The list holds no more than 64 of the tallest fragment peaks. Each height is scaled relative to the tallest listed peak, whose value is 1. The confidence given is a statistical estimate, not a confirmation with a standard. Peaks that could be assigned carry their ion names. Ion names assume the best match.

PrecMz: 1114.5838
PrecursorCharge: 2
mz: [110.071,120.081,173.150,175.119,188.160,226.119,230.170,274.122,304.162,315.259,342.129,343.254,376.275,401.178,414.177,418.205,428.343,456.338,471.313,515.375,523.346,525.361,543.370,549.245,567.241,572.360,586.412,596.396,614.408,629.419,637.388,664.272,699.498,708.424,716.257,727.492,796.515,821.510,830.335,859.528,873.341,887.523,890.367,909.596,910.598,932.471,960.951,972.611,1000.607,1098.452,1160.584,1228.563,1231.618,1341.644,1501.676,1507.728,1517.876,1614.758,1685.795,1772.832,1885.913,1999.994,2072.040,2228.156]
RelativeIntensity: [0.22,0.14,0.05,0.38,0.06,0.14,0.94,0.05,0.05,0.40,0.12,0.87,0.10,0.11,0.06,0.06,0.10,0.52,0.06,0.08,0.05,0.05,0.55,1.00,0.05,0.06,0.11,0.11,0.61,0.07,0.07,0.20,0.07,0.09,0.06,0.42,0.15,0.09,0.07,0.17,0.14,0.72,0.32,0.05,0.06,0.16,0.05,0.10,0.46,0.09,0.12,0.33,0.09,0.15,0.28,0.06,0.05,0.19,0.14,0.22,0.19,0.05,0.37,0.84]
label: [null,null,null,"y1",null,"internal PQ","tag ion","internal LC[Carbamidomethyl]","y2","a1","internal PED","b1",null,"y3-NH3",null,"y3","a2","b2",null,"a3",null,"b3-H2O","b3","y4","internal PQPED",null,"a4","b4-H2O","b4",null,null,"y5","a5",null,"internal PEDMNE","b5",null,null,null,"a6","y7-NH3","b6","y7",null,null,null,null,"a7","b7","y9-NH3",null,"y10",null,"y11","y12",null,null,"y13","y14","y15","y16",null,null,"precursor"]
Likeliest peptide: [TMT6plex]-LLSALC[Carbamidomethyl]ILPQPEDMNER
Match confidence: 0.99
PTMs: a TMT 6/10/11-plex tag on the N-terminus and carbamidomethylation on C6
Explained intensity: 83%
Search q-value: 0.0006
Protein: Protein diaphanous homolog 1 (DIAPH1, O60610)
Species: Homo sapiens
Measured neutral mass: 2227.153 Da

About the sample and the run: The specimen is from Homo sapiens. Recorded for this sample: material: esophageal biopsy; multiplexed: Barrett's esophagus, paired adjacent normal and non-Barrett's control biopsies. Digestion was done with trypsin. Spectra were acquired on Q Exactive HF-X. Note that fragments of known charge are reported as if singly charged.